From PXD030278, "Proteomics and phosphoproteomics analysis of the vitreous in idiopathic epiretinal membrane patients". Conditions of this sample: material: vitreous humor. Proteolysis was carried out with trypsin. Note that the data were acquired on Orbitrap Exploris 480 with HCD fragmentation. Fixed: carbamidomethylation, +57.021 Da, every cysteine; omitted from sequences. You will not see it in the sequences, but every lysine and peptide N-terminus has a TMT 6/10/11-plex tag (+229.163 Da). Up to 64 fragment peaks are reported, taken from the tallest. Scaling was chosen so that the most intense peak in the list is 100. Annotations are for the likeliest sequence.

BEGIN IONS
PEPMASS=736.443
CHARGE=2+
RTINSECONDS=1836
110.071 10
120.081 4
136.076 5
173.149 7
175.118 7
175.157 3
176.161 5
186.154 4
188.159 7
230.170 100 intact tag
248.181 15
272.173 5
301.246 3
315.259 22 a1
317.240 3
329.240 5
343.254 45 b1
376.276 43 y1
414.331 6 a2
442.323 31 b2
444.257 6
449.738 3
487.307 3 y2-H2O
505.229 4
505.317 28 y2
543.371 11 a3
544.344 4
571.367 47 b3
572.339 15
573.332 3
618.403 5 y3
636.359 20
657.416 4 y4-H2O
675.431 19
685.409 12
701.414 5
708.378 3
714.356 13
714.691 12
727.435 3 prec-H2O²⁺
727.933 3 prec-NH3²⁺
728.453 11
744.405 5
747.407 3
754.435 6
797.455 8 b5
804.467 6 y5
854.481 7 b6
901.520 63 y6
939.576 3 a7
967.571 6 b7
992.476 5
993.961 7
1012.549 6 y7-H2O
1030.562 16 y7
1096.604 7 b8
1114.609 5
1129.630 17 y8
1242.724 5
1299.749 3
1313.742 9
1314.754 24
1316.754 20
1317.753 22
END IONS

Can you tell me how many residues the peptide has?
9 residues long.

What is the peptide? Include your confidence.
* LVEPEGLEK | 99%

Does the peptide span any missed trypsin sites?
None present.